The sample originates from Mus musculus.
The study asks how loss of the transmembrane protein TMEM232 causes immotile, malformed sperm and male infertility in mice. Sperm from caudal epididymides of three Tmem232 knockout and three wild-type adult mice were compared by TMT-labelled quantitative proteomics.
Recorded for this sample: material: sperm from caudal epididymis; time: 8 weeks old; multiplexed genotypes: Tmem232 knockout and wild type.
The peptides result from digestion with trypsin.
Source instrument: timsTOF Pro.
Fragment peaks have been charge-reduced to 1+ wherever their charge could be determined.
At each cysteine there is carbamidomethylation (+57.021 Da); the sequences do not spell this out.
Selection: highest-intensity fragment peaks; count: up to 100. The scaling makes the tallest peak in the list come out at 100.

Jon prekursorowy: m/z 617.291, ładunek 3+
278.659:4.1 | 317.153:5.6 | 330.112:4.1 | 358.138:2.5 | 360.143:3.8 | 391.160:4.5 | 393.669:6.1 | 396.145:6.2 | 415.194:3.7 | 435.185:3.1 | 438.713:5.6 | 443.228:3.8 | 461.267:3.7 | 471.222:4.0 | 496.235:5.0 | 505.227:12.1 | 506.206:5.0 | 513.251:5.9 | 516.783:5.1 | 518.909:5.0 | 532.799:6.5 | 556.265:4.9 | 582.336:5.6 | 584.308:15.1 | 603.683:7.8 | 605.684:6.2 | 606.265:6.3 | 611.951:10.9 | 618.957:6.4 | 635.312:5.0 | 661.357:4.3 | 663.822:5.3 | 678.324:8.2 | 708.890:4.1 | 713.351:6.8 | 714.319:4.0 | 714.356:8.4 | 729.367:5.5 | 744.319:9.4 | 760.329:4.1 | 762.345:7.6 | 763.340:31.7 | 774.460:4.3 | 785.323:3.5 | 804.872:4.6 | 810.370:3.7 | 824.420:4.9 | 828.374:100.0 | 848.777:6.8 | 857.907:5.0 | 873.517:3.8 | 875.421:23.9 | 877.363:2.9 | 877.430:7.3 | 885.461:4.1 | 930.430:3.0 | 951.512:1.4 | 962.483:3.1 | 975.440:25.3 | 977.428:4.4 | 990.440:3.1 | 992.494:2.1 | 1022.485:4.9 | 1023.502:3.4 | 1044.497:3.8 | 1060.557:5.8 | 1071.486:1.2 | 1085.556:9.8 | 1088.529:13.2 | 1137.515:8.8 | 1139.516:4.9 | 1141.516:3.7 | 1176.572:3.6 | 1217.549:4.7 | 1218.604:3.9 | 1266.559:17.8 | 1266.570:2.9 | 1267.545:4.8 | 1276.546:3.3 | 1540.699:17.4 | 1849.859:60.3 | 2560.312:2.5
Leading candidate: M(ox)LD(-h2o)LLEDFLEHEGYK 85%
Modified residues: oxidation on M1 and dehydration on D3; Elemental formula: C84H124N18O27S; Calculated monoisotopic mass: 1848.8604 Da; Cleavages seen: 10 of 14; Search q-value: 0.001; Observed mass: 1848.851 Da; Stretches of unproven order: M1-D3, E12-G13, Y14-K15
Matched peaks: 317.153 y5++, 358.138 b3, 443.228 a4, 471.222 b4, 496.235 y4, 505.227 internal-LEDF, 584.308 b5, 713.351 b6, 744.319 y6-H2O, 762.345 y6, 810.370 b7-H2O, 828.374 b7, 875.421 y7, 975.440 b8, 1022.485 y8, 1088.529 b9, 1137.515 y9, 1217.549 b10, 1266.559 y10, 1540.699 b13, 1849.859 parent